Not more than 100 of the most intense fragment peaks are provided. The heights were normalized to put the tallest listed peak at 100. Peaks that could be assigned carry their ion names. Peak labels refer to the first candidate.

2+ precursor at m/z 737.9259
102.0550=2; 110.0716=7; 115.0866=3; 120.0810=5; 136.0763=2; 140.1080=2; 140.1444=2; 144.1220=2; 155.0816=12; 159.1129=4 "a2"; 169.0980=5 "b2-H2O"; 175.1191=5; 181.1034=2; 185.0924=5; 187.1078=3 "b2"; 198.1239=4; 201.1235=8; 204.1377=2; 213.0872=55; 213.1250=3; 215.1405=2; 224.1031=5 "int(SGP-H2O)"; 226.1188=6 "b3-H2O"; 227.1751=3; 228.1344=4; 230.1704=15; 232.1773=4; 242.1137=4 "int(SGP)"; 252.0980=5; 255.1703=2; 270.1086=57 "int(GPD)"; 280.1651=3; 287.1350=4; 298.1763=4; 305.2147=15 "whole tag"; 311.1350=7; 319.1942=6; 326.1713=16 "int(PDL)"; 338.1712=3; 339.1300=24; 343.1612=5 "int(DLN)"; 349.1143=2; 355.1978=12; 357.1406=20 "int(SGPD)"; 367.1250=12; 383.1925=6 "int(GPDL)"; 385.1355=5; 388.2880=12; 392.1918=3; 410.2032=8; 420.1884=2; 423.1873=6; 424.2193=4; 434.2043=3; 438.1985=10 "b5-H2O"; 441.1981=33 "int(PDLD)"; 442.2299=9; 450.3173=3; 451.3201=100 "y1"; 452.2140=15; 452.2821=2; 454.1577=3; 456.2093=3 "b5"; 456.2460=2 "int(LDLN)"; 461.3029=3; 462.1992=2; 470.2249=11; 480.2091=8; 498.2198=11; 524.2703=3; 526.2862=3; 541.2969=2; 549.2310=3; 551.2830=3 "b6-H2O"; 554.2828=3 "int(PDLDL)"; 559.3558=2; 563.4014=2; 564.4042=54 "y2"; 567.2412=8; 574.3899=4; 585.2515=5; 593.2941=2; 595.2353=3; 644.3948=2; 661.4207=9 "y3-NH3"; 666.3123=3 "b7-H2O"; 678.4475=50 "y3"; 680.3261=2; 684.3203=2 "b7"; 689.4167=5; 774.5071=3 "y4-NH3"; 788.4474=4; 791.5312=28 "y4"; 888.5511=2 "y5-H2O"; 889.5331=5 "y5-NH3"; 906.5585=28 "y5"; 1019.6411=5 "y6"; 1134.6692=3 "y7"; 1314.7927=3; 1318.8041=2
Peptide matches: {"VSGPDLDLNLK[+304.2071]": 0.99}
Mods: a TMTpro tag on K11
Molecular formula: C59[13C]7H112N14[15N]2O21
Monoisotopic mass: 1473.8363 Da
Mass error: +0.6 ppm
Backbone bonds with an ion: 8 of 10
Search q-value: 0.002

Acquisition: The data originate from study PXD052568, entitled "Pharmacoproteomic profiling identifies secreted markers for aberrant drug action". Species of origin: Homo sapiens. Experimental condition: strain: HepaRG. Enzyme: trypsin.